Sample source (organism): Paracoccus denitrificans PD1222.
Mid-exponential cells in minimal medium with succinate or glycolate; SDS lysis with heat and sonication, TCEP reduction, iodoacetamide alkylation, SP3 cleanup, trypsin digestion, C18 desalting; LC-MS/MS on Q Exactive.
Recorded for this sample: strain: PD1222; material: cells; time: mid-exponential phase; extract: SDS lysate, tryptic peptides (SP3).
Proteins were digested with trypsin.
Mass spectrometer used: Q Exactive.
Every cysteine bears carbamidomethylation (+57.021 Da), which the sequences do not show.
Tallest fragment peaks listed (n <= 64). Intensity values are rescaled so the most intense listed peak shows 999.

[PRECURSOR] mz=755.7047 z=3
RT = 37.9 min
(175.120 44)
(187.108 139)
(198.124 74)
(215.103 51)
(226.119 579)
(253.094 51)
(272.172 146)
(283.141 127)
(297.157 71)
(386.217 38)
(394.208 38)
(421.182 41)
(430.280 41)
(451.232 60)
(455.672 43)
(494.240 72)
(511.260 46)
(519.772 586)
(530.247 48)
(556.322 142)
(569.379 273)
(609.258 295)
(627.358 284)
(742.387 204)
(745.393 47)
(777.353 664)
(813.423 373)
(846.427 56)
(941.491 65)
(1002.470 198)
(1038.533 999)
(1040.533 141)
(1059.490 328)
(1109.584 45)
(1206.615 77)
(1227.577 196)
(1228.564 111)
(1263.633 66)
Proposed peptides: {"DVAAHDPAPQGPAPQADAGLNPR": "99%"}
Modifications: none
Monoisotopic mass: 2264.0934 Da
Precursor mass error: -0.5 ppm
Cleavages seen: 16 of 22
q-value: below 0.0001
Order taken from the database: D1-V2, A3-H5, P7-A8, P9-Q10, G19-L20
Marked peaks:
y1+ 175.120
y2+ 272.172
y3+ 386.217
y5+ 556.322
y6+ 627.358
y7+ 742.387
y8+ 813.423
y9+ 941.491
y10+ 1038.533
y10++ 519.772
y11+ 1109.584
y12+ 1206.615
y13+ 1263.633
b2+ 215.103
b5+ 494.240
b6+ 609.258
b8+ 777.353
b10+ 1002.470
b11+ 1059.490
b11++ 530.247
b13+ 1227.577
y10-NH3++ 511.260
a2+ 187.108
int PQ-CO 198.124
int PQ 226.119
int HD 253.094
int PQG 283.141
int APQ 297.157
int PAPQ 394.208
int AHDP 421.182
int PAPQG 451.232